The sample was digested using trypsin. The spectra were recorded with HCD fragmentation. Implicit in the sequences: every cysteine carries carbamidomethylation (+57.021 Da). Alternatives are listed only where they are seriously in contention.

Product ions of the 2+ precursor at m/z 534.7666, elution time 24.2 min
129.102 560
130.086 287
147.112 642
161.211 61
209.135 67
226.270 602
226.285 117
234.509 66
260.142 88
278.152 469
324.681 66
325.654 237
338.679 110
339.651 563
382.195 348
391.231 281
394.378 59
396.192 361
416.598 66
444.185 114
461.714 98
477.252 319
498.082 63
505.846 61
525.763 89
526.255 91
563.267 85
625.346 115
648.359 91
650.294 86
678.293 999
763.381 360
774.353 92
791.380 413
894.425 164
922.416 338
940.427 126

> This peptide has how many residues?
A total of 9 residues.

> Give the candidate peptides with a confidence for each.
- DGDRPHLMK [99%]

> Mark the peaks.
y1-H2O at 129.102; y1-NH3 at 130.086; y1 at 147.112; y2-H2O at 260.142; y2 at 278.152; b6 2+ at 339.651; b7 2+ at 396.192; b4 at 444.185; b8 2+ at 461.714; y8 2+ at 477.252; parent-H2O 2+ at 525.763; parent-NH3 2+ at 526.255; y5 at 625.346; a6 at 650.294; b6 at 678.293; a7 at 763.381; b7-NH3 at 774.353; b7 at 791.380; a8 at 894.425; b8 at 922.416

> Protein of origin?
Uncharacterized protein (CHLRE_01g011000v5, A8HP90, Chlamydomonas reinhardtii), residues 214 to 222.

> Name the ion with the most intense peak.
The peak at m/z 678.293 is the ion b6, which here means the first 6 residues (DGDRPH), charge 1+.

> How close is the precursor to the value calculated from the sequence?
The calculated m/z is 534.7664, so the error is +0.4 ppm.

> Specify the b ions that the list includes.
b4, b6, b7 and b8.